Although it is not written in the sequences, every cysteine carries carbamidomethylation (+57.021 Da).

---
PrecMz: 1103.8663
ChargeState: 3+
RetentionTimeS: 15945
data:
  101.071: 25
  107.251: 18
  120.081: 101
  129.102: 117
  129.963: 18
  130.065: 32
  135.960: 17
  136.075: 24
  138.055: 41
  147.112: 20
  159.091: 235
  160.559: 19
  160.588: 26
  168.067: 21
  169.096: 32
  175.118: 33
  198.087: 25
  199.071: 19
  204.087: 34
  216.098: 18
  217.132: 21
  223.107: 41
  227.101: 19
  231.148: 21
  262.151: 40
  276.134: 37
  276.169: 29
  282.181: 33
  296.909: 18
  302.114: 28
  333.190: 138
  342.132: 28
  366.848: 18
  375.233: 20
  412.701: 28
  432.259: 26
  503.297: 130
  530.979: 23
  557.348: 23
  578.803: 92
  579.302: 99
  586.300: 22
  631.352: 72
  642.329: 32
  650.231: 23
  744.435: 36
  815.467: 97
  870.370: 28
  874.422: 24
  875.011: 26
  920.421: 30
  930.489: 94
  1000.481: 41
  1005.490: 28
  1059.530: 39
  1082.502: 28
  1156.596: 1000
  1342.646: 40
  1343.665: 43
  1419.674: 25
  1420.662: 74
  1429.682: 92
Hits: {"KFPALVNCCTIDWFQSWPEDALQAVASR": "99%"}
PTMs: only the fixed ones
Chemical formula: C149H221N39O43S2
Error: +0.7 ppm
Bond coverage: 15 of 27
Order taken from the database: K1-F2, P3-L5, V6-C8, C9-D12, W13-Q15, S16-W17, E19-D20
Assignments: {"101.071": "Imm-Q", "120.081": "Imm-F", "159.091": "Imm-W", "169.096": "int(PA)", "175.118": "y1", "198.087": "int(QS-H2O)", "216.098": "int(QS)", "227.101": "int(PE)", "262.151": "y2", "276.134": "int(FQ)", "276.169": "b2", "282.181": "int(PAL)", "302.114": "int(DW)", "333.190": "y3", "342.132": "int(PED)", "432.259": "y4", "503.297": "y5", "557.348": "b5", "578.803": "y11++", "579.302": "y11++ isotope", "631.352": "y6", "744.435": "y7", "815.467": "y8", "930.489": "b8", "1059.530": "y10", "1156.596": "y11", "1419.674": "b12", "1429.682": "y13"}

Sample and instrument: The sample was taken from Homo sapiens. Experimental condition: material: ejaculated spermatozoa. The proteins were cleaved with trypsin. Fragment ions were generated by HCD.